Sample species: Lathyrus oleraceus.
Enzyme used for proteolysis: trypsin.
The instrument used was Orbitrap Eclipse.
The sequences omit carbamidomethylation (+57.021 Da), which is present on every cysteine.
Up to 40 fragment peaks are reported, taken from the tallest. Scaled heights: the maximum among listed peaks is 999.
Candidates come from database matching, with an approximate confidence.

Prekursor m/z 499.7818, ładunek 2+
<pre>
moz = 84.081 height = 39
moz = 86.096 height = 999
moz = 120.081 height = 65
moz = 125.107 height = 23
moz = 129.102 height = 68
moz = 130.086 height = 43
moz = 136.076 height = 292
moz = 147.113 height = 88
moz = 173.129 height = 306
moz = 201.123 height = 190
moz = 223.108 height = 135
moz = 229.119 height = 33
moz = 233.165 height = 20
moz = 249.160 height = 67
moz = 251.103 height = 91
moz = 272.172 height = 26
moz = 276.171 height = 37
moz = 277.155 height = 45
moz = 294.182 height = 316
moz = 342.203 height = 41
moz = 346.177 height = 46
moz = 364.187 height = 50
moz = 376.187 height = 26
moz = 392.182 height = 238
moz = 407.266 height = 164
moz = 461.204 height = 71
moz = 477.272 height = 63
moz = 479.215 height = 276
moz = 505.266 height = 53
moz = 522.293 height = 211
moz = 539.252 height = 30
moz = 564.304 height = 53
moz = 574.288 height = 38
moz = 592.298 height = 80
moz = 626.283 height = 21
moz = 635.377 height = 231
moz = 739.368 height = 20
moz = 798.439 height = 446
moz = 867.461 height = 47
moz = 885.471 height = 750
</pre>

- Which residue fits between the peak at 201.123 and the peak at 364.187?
  A difference of 163.064 is observed; it matches tyrosine (Y), residue mass 163.063.

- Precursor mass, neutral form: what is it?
  By the relation M = (m/z − 1.00728) × 2, M is 997.549 Da.

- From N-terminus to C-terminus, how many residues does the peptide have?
  Its length is 8 residues.

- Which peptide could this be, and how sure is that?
  ISYLDIFK, probability 0.99

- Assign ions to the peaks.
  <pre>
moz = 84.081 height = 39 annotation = imm. K-NH3
moz = 86.096 height = 999 annotation = imm. L/I
moz = 120.081 height = 65 annotation = imm. F
moz = 125.107 height = 23 annotation = unknown
moz = 129.102 height = 68 annotation = y1-H2O+
moz = 130.086 height = 43 annotation = y1-NH3+
moz = 136.076 height = 292 annotation = imm. Y
moz = 147.113 height = 88 annotation = y1+
moz = 173.129 height = 306 annotation = a2+
moz = 201.123 height = 190 annotation = b2+
moz = 223.108 height = 135 annotation = int. SY-CO
moz = 229.119 height = 33 annotation = int. LD
moz = 233.165 height = 20 annotation = unknown
moz = 249.160 height = 67 annotation = unknown
moz = 251.103 height = 91 annotation = int. SY
moz = 272.172 height = 26 annotation = unknown
moz = 276.171 height = 37 annotation = y2-H2O+
moz = 277.155 height = 45 annotation = y2-NH3+
moz = 294.182 height = 316 annotation = y2+
moz = 342.203 height = 41 annotation = int. LDI
moz = 346.177 height = 46 annotation = b3-H2O+
moz = 364.187 height = 50 annotation = b3+
moz = 376.187 height = 26 annotation = int. DIF
moz = 392.182 height = 238 annotation = int. YLD
moz = 407.266 height = 164 annotation = y3+
moz = 461.204 height = 71 annotation = unknown
moz = 477.272 height = 63 annotation = b4+
moz = 479.215 height = 276 annotation = int. SYLD
moz = 505.266 height = 53 annotation = y4-NH3+
moz = 522.293 height = 211 annotation = y4+
moz = 539.252 height = 30 annotation = unknown
moz = 564.304 height = 53 annotation = a5+
moz = 574.288 height = 38 annotation = b5-H2O+
moz = 592.298 height = 80 annotation = b5+
moz = 626.283 height = 21 annotation = unknown
moz = 635.377 height = 231 annotation = y5+
moz = 739.368 height = 20 annotation = unknown
moz = 798.439 height = 446 annotation = y6+
moz = 867.461 height = 47 annotation = y7-H2O+
moz = 885.471 height = 750 annotation = y7+
</pre>

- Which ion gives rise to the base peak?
  Peak m/z 86.096 -> imm. L/I: the immonium ion of leucine or isoleucine.

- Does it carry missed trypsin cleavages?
  No.

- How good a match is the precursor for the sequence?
  m/z (calc) = 499.7815; error = +0.6 ppm.

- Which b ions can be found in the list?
  b2, b3, b4 and b5.